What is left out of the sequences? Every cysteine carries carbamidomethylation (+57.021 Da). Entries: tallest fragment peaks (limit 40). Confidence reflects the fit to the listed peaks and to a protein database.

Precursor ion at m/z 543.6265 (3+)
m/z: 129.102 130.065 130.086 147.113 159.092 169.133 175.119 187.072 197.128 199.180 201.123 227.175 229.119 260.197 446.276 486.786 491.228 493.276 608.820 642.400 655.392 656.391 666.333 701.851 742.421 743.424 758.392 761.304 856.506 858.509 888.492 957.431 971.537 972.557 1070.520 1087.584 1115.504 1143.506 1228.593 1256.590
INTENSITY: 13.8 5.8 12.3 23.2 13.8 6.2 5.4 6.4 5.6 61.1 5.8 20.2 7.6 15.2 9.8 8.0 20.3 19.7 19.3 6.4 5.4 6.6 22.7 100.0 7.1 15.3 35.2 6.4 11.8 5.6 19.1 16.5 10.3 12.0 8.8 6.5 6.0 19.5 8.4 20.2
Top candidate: ILADEDSSRPVWLK
Estimated probability: 0.99
Formula: C73H117N19O23; Source protein: Fatty acid synthase (FASN, P49327); Position in protein: 1431-1444; Taxon: Homo sapiens; Neutral mass: 1627.858 Da
Peak annotations: 701.85 -> y12++ | 199.18 -> a2 | 758.39 -> y13++ | 147.11 -> y1 | 666.33 -> y11++ | 227.18 -> b2 | 608.82 -> y10++ | 260.20 -> y2 | 129.10 -> y1-H2O | 159.09 -> immonium W | 130.09 -> y1-NH3 | 972.56 -> y8 | 446.28 -> y3 | 486.79 -> y8++ | 1087.58 -> y9 | 187.07 -> internal-AD | 642.40 -> y5 | 169.13 -> internal-PV-CO | 197.13 -> internal-PV

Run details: The analysed material came from Homo sapiens. Sample conditions: run type: fraction series; strain: Hep3B; material: cells; health: hepatocellular carcinoma; method: Q Exactive, data-dependent LC-MS/MS; fraction: fraction 8. Precursors were fragmented using HCD.